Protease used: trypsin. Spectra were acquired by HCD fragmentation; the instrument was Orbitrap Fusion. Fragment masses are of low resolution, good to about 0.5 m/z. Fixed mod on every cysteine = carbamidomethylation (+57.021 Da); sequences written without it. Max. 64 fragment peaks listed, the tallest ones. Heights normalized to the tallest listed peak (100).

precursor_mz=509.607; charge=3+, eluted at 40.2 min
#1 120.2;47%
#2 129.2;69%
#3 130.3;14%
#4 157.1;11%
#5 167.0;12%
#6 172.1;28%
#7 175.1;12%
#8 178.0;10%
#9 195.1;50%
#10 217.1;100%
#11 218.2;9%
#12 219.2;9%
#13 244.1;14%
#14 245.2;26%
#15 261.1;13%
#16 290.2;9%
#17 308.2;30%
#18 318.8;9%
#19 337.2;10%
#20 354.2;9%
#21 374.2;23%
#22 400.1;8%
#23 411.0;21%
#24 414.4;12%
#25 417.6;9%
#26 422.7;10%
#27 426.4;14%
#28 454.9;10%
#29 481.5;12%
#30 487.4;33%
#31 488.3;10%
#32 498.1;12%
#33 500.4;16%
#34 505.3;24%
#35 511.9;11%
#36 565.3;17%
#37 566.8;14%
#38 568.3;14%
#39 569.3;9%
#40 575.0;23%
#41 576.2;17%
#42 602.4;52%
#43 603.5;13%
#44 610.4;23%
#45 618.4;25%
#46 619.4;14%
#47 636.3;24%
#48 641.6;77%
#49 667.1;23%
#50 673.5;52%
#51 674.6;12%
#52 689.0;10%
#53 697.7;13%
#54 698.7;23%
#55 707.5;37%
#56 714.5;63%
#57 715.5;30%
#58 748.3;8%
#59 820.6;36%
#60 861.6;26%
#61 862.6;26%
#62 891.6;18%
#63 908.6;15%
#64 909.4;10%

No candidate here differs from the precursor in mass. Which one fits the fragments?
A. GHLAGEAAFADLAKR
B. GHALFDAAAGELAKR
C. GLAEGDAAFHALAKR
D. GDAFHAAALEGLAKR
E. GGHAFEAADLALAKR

(A)
Matched b and y ions by option: 22 for A, 10 for B, 4 for C, 8 for D and 5 for E.

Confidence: 99%
What each peak is: 673.5 y6; 602.4 y5; 195.1 b2; 120.2 imm F; 707.5 b8; 820.6 y7; 487.4 y4; 308.2 b3; 636.3 b7; 667.1 y13²⁺; 575.0 y11²⁺; 374.2 y3; 610.4 y12²⁺; 411.0 y7²⁺; 891.6 y8; 565.3 b6; 603.5 y5+i; 674.6 y6+i; 175.1 y1; 167.0 a2; 511.9 b11-H2O²⁺; 488.3 y4+i; 290.2 b3-H2O; 318.8 b7²⁺; 354.2 b8²⁺